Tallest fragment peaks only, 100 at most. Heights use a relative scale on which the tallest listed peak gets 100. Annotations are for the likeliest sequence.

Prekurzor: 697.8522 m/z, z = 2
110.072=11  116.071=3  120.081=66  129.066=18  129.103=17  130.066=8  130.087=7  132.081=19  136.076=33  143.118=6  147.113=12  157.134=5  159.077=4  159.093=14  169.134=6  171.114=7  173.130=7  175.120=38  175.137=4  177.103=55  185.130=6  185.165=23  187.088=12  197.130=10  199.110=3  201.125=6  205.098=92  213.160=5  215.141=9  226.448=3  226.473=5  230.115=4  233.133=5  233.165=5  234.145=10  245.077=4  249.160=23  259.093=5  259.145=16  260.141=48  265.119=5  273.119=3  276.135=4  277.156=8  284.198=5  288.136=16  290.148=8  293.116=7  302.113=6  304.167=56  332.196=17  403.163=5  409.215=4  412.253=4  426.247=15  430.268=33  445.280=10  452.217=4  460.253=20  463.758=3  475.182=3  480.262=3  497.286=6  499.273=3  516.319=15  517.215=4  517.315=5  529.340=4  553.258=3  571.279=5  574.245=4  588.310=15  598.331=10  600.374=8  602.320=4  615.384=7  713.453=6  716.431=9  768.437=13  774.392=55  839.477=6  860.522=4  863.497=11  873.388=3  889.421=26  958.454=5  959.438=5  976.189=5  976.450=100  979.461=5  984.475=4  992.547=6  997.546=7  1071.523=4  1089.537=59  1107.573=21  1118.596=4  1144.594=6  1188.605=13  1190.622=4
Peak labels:
120.081,Imm-F
260.141,a2
1107.573,y10
332.196,y3
129.103,y1-H2O
288.136,b2
516.319,y5
159.093,Imm-W
147.113,y1
863.497,y8
445.280,y4
716.431,y7
130.087,y1-NH3
615.384,y6
992.547,y9
403.163,b3
284.198,internal VAL
Best match: TWDEFTVALGQK
Probability correct: 99%
Mods: none
Molecular formula: C64H95N15O20
Calculated monoisotopic mass: 1393.6878 Da
Precursor error: +1.5 ppm
Bonds covered: 9 of 11
Observed mass: 1393.690 Da
Order not fixed by the main ion series: T1-W2, G10-Q11
Further peaks fit a co-eluting peptide: IYEEFLAVPVSK, charge 2, m/z 697.88; its peaks: y2 234.145, b2 277.156, y4 430.268, y5 529.340, y6 600.374, y8 860.522

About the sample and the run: Protease: trypsin. Fragmentation type: HCD.